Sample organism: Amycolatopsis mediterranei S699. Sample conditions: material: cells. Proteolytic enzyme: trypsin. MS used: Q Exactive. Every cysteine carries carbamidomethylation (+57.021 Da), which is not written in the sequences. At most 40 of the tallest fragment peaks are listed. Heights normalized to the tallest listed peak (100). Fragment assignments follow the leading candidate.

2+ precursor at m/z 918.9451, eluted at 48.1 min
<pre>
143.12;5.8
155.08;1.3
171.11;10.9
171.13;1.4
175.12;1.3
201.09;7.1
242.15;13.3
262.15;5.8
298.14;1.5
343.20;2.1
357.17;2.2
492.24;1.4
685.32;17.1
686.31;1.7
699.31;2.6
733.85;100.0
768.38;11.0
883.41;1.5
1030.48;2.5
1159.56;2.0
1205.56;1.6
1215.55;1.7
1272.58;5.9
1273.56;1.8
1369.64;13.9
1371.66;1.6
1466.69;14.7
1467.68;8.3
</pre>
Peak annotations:
733.85: y(14)++
685.32: y(13)++
1466.69: y(14)+
1369.64: y(13)+
242.15: b(3)+
768.38: y(6)+
171.11: b(2)+
201.09: int AE
1272.58: y(12)+
262.15: y(2)+
143.12: a(2)+
1030.48: y(8)+
883.41: y(7)+
298.14: int AEP
492.24: y(4)+
175.12: y(1)+
155.08: int PG
Top candidate: GLAEPPGGGAFDYLTESR 0.99
PTMs: none
Calculated monoisotopic mass: 1835.8690 Da
Mass error: +3.6 ppm
Matched intensity: 89%
Bonds covered: 11 of 17
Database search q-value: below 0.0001
Source protein: TIGR03089 family protein (RAM_05105, A0A9R0NRU6)
Protein positions: 119-136
Protein's organism: Amycolatopsis mediterranei